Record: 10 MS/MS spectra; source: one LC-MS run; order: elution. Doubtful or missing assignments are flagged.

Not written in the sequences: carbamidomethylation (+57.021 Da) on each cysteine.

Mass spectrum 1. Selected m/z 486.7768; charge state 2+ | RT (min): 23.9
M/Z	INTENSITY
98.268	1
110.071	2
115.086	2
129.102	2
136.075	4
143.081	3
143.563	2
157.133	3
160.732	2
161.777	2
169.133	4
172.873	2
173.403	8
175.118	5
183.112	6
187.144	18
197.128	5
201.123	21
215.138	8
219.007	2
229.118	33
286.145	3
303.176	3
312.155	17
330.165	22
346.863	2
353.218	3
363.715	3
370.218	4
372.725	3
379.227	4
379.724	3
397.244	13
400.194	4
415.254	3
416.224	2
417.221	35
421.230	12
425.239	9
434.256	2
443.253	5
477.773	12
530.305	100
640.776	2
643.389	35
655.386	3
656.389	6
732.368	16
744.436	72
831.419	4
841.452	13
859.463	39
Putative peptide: LDTIINQR
ID confidence: confident
Labelled peaks: {"y1": 175.118, "internal TI-CO": 187.144, "internal TI-H2O": 197.128, "a2": 201.123, "internal TI": 215.138, "b2": 229.118, "y2": 303.176, "b3-H2O": 312.155, "b3": 330.165, "y6-H2O^2": 363.715, "y6^2": 372.725, "y3-NH3": 400.194, "a4": 415.254, "y3": 417.221, "y7-H2O^2": 421.230, "b4-H2O": 425.239, "b4": 443.253, "precursor-H2O^2": 477.773, "y4": 530.305, "y5": 643.389, "y6": 744.436, "y7-H2O": 841.452, "y7": 859.463}

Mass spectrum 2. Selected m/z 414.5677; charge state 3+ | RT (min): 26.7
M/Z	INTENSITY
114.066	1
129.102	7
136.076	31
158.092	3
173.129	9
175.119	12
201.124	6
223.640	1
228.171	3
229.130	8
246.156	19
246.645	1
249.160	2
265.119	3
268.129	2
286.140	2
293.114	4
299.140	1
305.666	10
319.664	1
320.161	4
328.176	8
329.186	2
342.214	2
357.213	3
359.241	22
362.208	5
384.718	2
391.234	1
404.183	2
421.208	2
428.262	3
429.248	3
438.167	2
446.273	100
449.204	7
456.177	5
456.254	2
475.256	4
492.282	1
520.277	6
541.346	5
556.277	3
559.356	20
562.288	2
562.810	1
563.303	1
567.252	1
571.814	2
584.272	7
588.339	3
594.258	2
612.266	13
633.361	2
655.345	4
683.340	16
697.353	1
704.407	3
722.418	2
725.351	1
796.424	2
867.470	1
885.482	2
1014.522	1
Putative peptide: VKEYYLSLAR
ID confidence: confident
Labelled peaks: {"imm Y": 136.076, "y1-NH3": 158.092, "internal LS-CO": 173.129, "y1": 175.119, "internal LS": 201.124, "y4^2": 223.640, "b2": 228.171, "y2-NH3": 229.130, "y2": 246.156, "internal EY-CO": 265.119, "internal EY": 293.114, "y3-NH3": 342.214, "b3": 357.213, "y3": 359.241, "internal KEY": 421.208, "y4-H2O": 428.262, "y4-NH3": 429.248, "internal EYY-H2O": 438.167, "y4": 446.273, "internal EYY": 456.177, "a4": 492.282, "b4": 520.277, "y5-H2O": 541.346, "y5": 559.356, "y9-H2O^2": 562.810, "y9-NH3^2": 563.303, "y9^2": 571.814, "internal KEYY": 584.272, "a5": 655.345, "b5": 683.340, "y6-H2O": 704.407, "y6": 722.418, "b6": 796.424, "y7-H2O": 867.470, "y7": 885.482, "y8": 1014.522}

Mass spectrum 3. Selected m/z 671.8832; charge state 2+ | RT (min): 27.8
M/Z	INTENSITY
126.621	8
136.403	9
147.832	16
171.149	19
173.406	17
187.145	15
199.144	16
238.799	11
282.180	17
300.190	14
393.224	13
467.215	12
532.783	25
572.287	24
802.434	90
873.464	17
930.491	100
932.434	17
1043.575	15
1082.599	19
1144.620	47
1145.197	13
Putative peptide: VVTIGAPVSGSIDK
ID confidence: fairly confident
Labelled peaks: {"a2": 171.149, "b2": 199.144, "b3-H2O": 282.180, "b3": 300.190, "y8": 802.434, "y9": 873.464, "y10": 930.491, "y11": 1043.575, "y12": 1144.620}

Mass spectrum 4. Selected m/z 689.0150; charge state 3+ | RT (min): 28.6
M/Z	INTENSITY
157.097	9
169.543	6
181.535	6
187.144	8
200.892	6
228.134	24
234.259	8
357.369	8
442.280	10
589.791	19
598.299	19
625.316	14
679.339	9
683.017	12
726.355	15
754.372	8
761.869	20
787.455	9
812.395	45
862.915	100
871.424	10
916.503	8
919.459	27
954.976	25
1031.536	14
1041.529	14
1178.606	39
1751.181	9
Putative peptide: GVALTTASDAHGLGDVADRAPA
ID confidence: fairly confident
Labelled peaks: {"b2": 157.097, "b3": 228.134, "y12^2": 589.791, "y13^2": 625.316, "precursor-H2O^3": 683.017, "y15^2": 726.355, "y16^2": 761.869, "y17^2": 812.395, "y18^2": 862.915, "y9": 871.424, "y19^2": 919.459, "y20^2": 954.976, "y11": 1041.529, "y12": 1178.606}

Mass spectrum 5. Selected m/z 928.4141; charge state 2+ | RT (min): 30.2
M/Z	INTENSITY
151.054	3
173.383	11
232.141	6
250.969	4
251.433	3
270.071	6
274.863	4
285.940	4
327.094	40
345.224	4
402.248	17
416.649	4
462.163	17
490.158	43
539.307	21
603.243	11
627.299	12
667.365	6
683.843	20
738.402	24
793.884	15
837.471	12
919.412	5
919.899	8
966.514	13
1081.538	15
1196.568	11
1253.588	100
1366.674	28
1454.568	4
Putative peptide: GN[-17.0265]DGYIGDDEVAQHGIGR
ID confidence: leaning
Labelled peaks: {"y2": 232.141, "b3": 270.071, "b4": 327.094, "y3": 345.224, "y4": 402.248, "a5": 462.163, "b5": 490.158, "y5": 539.307, "b6": 603.243, "y12^2": 627.299, "y6": 667.365, "y13^2": 683.843, "y7": 738.402, "y15^2": 793.884, "y8": 837.471, "precursor-H2O^2": 919.412, "precursor-NH3^2": 919.899, "y9": 966.514, "y10": 1081.538, "y11": 1196.568, "y12": 1253.588, "y13": 1366.674}

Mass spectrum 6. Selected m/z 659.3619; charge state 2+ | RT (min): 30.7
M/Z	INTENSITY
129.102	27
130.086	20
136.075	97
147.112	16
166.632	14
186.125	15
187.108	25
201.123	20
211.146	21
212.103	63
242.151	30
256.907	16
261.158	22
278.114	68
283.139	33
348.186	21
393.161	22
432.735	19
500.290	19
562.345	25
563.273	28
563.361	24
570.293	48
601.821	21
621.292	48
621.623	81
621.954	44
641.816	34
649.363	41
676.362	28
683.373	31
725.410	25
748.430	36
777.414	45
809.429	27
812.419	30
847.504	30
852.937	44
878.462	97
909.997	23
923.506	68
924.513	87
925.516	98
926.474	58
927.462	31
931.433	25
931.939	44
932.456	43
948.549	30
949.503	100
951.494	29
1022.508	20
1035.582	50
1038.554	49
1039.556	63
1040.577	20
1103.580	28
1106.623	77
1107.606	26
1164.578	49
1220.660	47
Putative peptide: PNASTVVFQLNK
ID confidence: confident
Labelled peaks: {"y1-H2O": 129.102, "y1-NH3": 130.086, "y1": 147.112, "b2": 212.103, "y2": 261.158, "b3": 283.139, "b6": 570.293, "y11-H2O^2": 601.821, "y5": 649.363, "y6": 748.430, "y7": 847.504, "b9-H2O": 926.474, "b9-NH3": 927.462, "y8": 948.549, "y9": 1035.582, "b10-H2O": 1039.556, "y10": 1106.623, "y11": 1220.660}

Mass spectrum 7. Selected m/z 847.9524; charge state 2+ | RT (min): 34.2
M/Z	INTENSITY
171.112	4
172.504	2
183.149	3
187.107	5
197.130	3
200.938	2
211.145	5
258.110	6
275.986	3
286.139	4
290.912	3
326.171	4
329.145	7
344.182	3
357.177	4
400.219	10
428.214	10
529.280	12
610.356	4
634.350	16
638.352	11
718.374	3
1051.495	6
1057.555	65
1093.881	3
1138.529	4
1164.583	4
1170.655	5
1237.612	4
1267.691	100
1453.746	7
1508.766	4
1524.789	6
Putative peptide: VAAGEPLPLSQ[+0.9840]DQ[+0.9840]IVR
ID confidence: leaning
Labelled peaks: {"b2": 171.112, "internal PL-CO": 183.149, "internal PL": 211.145, "internal AGE": 258.110, "internal AAGE": 329.145, "a5": 400.219, "b5": 428.214, "y9^2": 529.280, "a7": 610.356, "y11^2": 634.350, "b7": 638.352, "y13-H2O^2": 718.374, "y9": 1057.555, "y11": 1267.691, "y13": 1453.746, "y14": 1524.789}

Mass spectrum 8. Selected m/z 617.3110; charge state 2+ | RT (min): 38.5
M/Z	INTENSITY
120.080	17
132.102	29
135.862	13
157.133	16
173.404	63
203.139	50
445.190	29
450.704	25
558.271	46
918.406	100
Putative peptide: CNIGITSGDIAL
ID confidence: fairly confident
Labelled peaks: {"y1": 132.102, "y2": 203.139, "b4": 445.190, "b5": 558.271, "b9": 918.406}

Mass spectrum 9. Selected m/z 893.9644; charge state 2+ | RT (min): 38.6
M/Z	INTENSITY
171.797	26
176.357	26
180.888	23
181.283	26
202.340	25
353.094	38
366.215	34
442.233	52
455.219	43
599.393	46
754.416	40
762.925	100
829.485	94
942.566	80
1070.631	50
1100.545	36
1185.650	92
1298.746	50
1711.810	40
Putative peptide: FDPQ[+0.9840]LDQIETPITIR
ID confidence: fairly confident
Labelled peaks: {"internal DPQ[+0.9840]L": 455.219, "y5": 599.393, "y13-NH3^2": 754.416, "y13^2": 762.925, "y7": 829.485, "y8": 942.566, "y9": 1070.631, "y10": 1185.650, "y11": 1298.746}

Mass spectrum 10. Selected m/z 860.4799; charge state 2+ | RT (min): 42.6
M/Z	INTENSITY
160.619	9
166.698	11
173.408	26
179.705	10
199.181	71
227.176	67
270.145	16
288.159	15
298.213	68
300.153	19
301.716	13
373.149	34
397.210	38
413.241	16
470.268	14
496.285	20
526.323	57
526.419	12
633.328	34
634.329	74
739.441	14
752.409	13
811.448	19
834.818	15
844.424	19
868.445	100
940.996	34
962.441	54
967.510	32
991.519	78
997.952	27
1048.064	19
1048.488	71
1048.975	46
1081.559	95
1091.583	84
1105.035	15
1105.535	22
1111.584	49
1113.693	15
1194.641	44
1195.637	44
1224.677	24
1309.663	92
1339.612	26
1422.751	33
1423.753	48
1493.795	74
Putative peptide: IIALDINVGDTVVYSK
ID confidence: confident
Labelled peaks: {"a2": 199.181, "b2": 227.176, "b3": 298.213, "internal ALD": 300.153, "y3": 397.210, "internal IALD": 413.241, "y4": 496.285, "b5": 526.323, "y8": 868.445, "y9": 967.510, "y10": 1081.559, "y11": 1194.641, "y11+i": 1195.637, "b12": 1224.677, "y12": 1309.663, "y13": 1422.751, "y13+i": 1423.753, "y14": 1493.795}

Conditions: The sample was taken from Ferrimicrobium acidiphilum DSM 19497. Sample conditions: strain: DSM 19497; material: cells. Digestion enzyme: trypsin. Fragmentation was carried out by HCD, with Orbitrap Fusion as the instrument.